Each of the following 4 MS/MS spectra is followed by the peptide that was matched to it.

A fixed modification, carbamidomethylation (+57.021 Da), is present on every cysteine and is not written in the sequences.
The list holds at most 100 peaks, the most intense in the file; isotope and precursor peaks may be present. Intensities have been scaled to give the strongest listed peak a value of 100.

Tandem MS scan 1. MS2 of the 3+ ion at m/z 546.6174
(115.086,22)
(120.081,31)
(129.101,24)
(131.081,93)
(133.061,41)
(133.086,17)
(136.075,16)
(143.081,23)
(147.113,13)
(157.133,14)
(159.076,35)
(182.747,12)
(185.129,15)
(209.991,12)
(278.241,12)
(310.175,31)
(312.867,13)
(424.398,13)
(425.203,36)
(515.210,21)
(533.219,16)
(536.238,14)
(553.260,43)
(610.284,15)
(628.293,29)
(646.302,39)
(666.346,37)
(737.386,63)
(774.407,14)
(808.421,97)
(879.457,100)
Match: SASASEILAAAIQDYK
Confidence in the match: high, 99%
Molecular formula: C71H116N18O26
Precursor error: -0.3 ppm
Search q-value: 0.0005
Fragment ions: 115.086 [int. AA-CO], 129.101 [y_1-H2O+], 131.081 [a_2+], 136.075 [Imm-Y], 143.081 [int. AA], 147.113 [y_1+], 157.133 [int. LA-CO], 159.076 [b_2+], 185.129 [int. LA], 310.175 [y_2+], 425.203 [y_3+], 515.210 [b_6-H2O+], 533.219 [b_6+], 536.238 [y_4-NH3+], 553.260 [y_4+], 628.293 [b_7-H2O+], 646.302 [b_7+], 666.346 [y_5+], 737.386 [y_6+], 808.421 [y_7+], 879.457 [y_8+]

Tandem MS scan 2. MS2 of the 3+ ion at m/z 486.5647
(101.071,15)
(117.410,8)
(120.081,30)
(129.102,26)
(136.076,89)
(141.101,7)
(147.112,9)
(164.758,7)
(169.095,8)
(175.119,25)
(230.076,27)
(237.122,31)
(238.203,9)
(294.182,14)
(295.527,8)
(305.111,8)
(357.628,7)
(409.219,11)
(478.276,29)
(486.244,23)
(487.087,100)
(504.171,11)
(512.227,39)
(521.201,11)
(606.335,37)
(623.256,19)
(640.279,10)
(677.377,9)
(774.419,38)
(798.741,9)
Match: DNYQYPAQIW[Trp->Kynurenin]R
Confidence in the match: fairly high, 90%
Molecular formula: C66H92N18O20
Precursor error: -0.9 ppm
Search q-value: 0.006
Fragment ions: 101.071 [Imm-Q], 136.076 [Imm-Y], 141.101 [int. PA-CO], 169.095 [int. PA], 175.119 [y_1+], 230.076 [b_2+], 478.276 [y_3+], 504.171 [b_4-NH3+], 521.201 [b_4+], 606.335 [y_4+], 677.377 [y_5+], 774.419 [y_6+]

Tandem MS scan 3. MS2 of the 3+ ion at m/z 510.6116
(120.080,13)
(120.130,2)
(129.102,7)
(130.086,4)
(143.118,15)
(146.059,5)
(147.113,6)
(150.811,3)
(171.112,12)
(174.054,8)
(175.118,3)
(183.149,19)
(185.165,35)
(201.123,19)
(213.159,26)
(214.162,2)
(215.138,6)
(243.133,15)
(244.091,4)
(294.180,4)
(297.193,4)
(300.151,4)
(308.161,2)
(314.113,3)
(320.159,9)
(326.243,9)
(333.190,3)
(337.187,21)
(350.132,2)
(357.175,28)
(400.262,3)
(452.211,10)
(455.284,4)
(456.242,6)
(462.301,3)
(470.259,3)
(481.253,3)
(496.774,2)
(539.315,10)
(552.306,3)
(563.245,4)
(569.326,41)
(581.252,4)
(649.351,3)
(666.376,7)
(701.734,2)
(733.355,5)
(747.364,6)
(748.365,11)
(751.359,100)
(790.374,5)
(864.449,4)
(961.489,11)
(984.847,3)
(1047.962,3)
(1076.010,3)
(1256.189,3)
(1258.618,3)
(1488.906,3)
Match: LVLENPIGLEDW[Trp->Kynurenin]K
Confidence in the match: fairly high, 90%
Molecular formula: C70H112N16O22
Precursor error: -0.5 ppm
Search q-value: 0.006
Fragment ions: 129.102 [y_1-H2O+], 130.086 [y_1-NH3+], 143.118 [int. IG-CO], 147.113 [y_1+], 171.112 [int. IG], 185.165 [a_2+], 213.159 [b_2+], 214.162 [b_2+ M+1], 215.138 [int. LE-CO], 243.133 [int. LE], 244.091 [int. EN], 320.159 [y_2-NH3+], 326.243 [b_3+], 337.187 [y_2+], 357.175 [int. LEN], 452.211 [y_3+], 455.284 [b_4+], 456.242 [int. VLEN], 481.253 [y_8++], 552.306 [b_5-NH3+], 563.245 [y_4-H2O+], 569.326 [b_5+], 581.252 [y_4+], 649.351 [b_6-NH3+], 666.376 [b_6+], 733.355 [y_6-H2O+], 751.359 [y_6+], 864.449 [y_7+], 961.489 [y_8+]

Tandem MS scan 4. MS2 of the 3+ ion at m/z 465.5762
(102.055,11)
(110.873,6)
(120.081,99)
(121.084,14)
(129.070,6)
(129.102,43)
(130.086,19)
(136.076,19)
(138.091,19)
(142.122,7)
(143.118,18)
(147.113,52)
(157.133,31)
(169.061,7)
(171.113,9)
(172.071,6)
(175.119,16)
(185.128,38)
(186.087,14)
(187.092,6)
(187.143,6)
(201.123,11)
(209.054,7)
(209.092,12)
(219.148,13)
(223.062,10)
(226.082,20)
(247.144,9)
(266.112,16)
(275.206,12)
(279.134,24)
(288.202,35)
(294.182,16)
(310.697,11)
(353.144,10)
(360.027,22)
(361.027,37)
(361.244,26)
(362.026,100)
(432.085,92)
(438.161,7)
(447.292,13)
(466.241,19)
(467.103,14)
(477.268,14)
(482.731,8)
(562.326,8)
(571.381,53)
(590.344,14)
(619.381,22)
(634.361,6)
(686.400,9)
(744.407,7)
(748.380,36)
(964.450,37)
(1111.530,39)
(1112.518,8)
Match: IAVFSEN[Deamidated]ADTAKK
Confidence in the match: fairly high, 95%
Molecular formula: C61H99N15O22
Precursor error: -1.5 ppm
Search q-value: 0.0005
Fragment ions: 102.055 [Imm-E], 120.081 [Imm-F], 121.084 [Imm-F M+1], 129.102 [y_1-H2O+], 130.086 [y_1-NH3+], 147.113 [y_1+], 157.133 [a_2+], 185.128 [b_2+], 275.206 [y_2+], 447.292 [y_4+], 482.731 [y_9++], 562.326 [y_5+], 748.380 [y_7+], 964.450 [y_9+], 1111.530 [y_10+]

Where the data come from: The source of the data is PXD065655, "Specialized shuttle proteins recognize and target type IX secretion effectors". The biological source of the sample is Flavobacterium johnsoniae. Protease used: trypsin. Data acquired on Q Exactive Plus. Processing: isotope clusters collapsed and converted to charge 1; other peaks left as measured.